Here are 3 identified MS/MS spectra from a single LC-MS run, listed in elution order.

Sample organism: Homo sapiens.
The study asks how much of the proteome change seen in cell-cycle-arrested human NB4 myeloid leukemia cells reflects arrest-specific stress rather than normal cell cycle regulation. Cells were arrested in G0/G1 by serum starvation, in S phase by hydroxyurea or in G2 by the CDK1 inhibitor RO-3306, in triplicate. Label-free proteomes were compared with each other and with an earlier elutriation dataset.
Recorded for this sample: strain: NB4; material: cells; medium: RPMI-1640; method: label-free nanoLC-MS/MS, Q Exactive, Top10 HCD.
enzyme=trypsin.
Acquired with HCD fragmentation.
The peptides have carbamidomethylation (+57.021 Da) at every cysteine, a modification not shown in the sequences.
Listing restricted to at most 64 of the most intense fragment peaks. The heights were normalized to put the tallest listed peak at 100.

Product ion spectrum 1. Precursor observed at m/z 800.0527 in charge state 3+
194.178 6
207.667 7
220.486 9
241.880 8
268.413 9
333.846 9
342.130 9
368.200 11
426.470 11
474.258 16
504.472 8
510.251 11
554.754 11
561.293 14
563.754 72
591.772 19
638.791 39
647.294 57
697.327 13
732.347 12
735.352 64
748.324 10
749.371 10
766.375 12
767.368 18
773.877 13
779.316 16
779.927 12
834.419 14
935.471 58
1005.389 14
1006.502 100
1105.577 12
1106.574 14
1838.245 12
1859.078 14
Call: PNRPQSSPEDGQVATVSSSPETK
Confidence in the match: 90%
Lower-ranked matches: none
Peaks accounted for:
int(PED): 342.130
b3: 368.200
y4: 474.258
b10^2+: 554.754
y5: 561.293
b12-NH3^2+: 638.791
b12^2+: 647.294
b14^2+: 732.347
y7: 735.352
b7-H2O: 749.371
b7: 767.368
b15-H2O^2+: 773.877
y8: 834.419
y9: 935.471
y10: 1006.502
y11: 1105.577
y11 iso1: 1106.574

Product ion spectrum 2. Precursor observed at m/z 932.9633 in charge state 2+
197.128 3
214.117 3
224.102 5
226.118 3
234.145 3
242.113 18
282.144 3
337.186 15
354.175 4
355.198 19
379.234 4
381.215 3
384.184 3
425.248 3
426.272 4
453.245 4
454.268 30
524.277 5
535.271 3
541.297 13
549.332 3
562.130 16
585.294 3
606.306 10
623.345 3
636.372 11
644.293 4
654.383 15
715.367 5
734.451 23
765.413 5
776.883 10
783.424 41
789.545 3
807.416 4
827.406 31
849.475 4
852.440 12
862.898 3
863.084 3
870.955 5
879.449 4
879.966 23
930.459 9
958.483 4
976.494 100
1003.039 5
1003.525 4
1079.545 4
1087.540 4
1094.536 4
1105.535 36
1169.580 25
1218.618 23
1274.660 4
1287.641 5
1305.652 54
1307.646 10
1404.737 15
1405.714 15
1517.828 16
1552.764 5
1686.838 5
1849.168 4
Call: (+42.01)-M(+15.99)GTLVSLEPSSVASDVSK
Confidence in the match: 99%
Lower-ranked matches: none
Peaks accounted for:
y2: 234.145
y5: 535.271
y6: 606.306
y9: 879.449
y10-H2O: 958.483
y10: 976.494
y11-H2O: 1087.540
y11: 1105.535
y12: 1218.618
y13-H2O: 1287.641
y13: 1305.652
y14: 1404.737

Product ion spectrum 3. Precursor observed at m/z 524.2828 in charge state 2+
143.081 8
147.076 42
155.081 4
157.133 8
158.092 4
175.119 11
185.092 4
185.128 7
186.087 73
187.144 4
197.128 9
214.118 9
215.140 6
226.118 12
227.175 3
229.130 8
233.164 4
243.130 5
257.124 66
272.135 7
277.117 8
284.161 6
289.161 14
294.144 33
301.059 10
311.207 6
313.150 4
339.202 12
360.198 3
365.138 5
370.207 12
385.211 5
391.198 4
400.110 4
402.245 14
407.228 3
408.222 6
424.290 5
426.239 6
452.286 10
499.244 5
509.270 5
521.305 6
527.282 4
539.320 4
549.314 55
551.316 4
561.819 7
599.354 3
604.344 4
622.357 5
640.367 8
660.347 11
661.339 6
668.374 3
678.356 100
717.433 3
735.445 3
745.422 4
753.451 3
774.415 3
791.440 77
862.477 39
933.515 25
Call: (+43.01)-AAALEFLNR
Confidence in the match: 99%
Lower-ranked matches: none
Peaks accounted for:
int(AA): 143.081
int(AL-CO): 157.133
a2: 158.092
y1: 175.119
int(AL): 185.128
b2: 186.087
a3: 229.130
b3: 257.124
y2-NH3: 272.135
int(EF): 277.117
y2: 289.161
b4: 370.207
y3: 402.245
y4: 549.314
y5-H2O: 660.347
y5: 678.356
y6-NH3: 774.415
y6: 791.440
y7: 862.477
y8: 933.515